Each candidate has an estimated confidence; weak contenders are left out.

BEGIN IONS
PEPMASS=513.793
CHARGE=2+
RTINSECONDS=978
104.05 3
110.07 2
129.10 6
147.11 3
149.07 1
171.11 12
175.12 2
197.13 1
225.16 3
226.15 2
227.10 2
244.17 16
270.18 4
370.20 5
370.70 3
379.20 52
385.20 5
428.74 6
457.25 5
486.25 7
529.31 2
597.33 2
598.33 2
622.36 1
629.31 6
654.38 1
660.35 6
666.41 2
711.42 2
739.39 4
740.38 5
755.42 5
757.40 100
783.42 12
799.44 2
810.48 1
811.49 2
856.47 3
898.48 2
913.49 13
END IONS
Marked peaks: y6 = 757.40, y6++ = 379.20, y2 = 244.17, y8 = 913.49, b7 = 783.42, b2 = 171.11, y1-H2O = 129.10, y5 = 660.35, y7++ = 428.74, a7 = 755.42, PMR internal = 385.20, y6-NH3 = 740.38, y6-H2O++ = 370.20, y8++ = 457.25, b3 = 270.18, y6-H2O = 739.39, y7 = 856.47, M immonium = 104.05, y1 = 147.11, y6-NH3++ = 370.70, y2-H2O = 226.15, y4 = 529.31, EP internal = 227.10, b6 = 654.38, VP internal = 197.13
Proposed sequence: LGVPMREPK, very high, 99%
PTMs: none
Chemical formula: C45H79N13O12S
Theoretical neutral mass: 1025.5692 Da
Cleavages seen: 8 of 8
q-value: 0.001
Protein: Large ribosomal subunit protein uL5 (rplE, B2UQM3)
Species: Akkermansia muciniphila
Precursor neutral mass: 1025.571 Da
Cleavage: one end was not made by the enzyme

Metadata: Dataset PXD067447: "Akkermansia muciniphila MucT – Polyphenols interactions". Taxonomy: Akkermansia muciniphila ATCC BAA-835. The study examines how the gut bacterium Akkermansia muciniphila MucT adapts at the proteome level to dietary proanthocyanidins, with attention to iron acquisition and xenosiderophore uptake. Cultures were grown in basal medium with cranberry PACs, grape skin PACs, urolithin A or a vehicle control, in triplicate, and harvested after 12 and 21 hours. Sample conditions: strain: MucT (ATCC BAA-835); material: cells; medium: basal medium; treatment: vehicle control; time: 12 h. Protein cleavage by trypsin. Mass spectrometer Orbitrap Exploris 480, fragmentation HCD.